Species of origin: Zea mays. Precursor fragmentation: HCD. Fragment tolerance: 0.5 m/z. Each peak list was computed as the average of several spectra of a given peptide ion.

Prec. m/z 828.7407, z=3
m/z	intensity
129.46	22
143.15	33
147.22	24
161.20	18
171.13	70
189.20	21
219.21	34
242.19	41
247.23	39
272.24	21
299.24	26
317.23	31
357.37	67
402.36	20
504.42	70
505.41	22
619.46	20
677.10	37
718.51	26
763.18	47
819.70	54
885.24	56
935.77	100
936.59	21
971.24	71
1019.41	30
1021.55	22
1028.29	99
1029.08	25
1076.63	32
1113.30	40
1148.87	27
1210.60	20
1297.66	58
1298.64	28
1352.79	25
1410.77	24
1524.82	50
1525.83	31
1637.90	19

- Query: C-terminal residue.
  Lysine, symbol K.

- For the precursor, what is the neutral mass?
  2483.200 Da, calculated as (m/z − 1.00728) × 3.

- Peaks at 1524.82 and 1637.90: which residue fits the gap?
  The interval measures 113.08 and matches leucine or isoleucine (L/I), residue mass 113.08.

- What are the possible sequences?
  STAGLNATMIGDYLGERDDFPLK
Chance of being right: 0.99

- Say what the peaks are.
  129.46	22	?
143.15	33	?
147.22	24	y1
161.20	18	a2
171.13	70	b2-H2O
189.20	21	b2
219.21	34	?
242.19	41	b3-H2O or y2-H2O
247.23	39	?
272.24	21	?
299.24	26	b4-H2O
317.23	31	b4
357.37	67	y3
402.36	20	a5
504.42	70	y4
505.41	22	y4 13C
619.46	20	y5
677.10	37	y11++
718.51	26	?
763.18	47	y13++
819.70	54	y14++
885.24	56	y15++
935.77	100	y16++
936.59	21	?
971.24	71	y17++
1019.41	30	?
1021.55	22	?
1028.29	99	y18++
1029.08	25	?
1076.63	32	y9
1113.30	40	y20++ or b21++
1148.87	27	y21++
1210.60	20	?
1297.66	58	?
1298.64	28	?
1352.79	25	y11
1410.77	24	?
1524.82	50	y13
1525.83	31	y13 13C
1637.90	19	y14

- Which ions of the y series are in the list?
  y1, y3, y4, y5, y9, y11, y13, y14, y15, y16, y17, y18 and y21.

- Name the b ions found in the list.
  b2 and b4.